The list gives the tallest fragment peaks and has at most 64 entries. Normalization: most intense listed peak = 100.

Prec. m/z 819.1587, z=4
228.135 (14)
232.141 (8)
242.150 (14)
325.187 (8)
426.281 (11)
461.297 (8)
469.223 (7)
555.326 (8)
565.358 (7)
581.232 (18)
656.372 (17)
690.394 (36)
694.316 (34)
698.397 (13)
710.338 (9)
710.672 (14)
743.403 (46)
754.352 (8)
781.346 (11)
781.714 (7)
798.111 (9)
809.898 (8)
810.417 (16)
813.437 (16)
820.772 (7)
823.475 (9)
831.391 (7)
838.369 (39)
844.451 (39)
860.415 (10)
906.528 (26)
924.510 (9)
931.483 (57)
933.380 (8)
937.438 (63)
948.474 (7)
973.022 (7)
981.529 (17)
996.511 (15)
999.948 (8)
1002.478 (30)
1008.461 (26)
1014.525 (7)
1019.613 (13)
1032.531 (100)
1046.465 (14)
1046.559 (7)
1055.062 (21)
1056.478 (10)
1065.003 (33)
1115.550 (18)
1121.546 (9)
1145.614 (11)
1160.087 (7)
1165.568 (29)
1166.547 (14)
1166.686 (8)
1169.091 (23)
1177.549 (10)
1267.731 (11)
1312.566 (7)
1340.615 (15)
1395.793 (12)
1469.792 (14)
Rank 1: AHNEEISGVC[Nethylmaleimide]FNNQK[Label:13C(6)15N(2)]PNLLTSTSTEGTLK[Label:13C(6)15N(2)] (secure, 99%)
Mods: N-ethylmaleimide on C10, a heavy SILAC label on K15 and a heavy SILAC label on K29; Monoisotopic mass: 3272.5954 Da; Cleavages seen: 18 of 28; Organism: Drosophila melanogaster; Neutral mass: 3272.606 Da; Residues the ladder does not order: A1-E5, N13-K15, P16-N17, G26-K29
Ion assignments:
* 1032.531 = y10
* 937.438 = b9
* 931.483 = y9
* 743.403 = y7
* 838.369 = b8
* 844.451 = y8
* 694.316 = b6
* 1065.003 = b18++
* 1008.461 = b17++
* 1169.091 = y20++
* 1055.062 = y19++
* 581.232 = b5
* 981.529 = y18++
* 656.372 = y6
* 228.135 = int(NL)
* 1469.792 = y14
* 710.672 = b18+++ M+1
* 781.346 = b7
* 426.281 = y4
* 1145.614 = y11
* 1121.546 = b19++
* 710.338 = b18+++
* 924.510 = y17++
* 461.297 = int(K[Label:13C(6)15N(2)]PNL)
* 555.326 = y5
* 325.187 = int(PNL)
* 999.948 = b17-NH3++
* 973.022 = y18-NH3++
* 1014.525 = y10-H2O
* 1160.087 = y20-H2O++
* 469.223 = b9++
* 1312.566 = b11
* 781.714 = b20+++

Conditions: The sample comes from Drosophila melanogaster. Sample details: strain: S2R+; material: cells; silac mix: Hakai knockdown (heavy) vs lacZ control knockdown (light), forward. Digestion was done with trypsin. Acquisition details: instrument Q Exactive Plus, fragmentation HCD.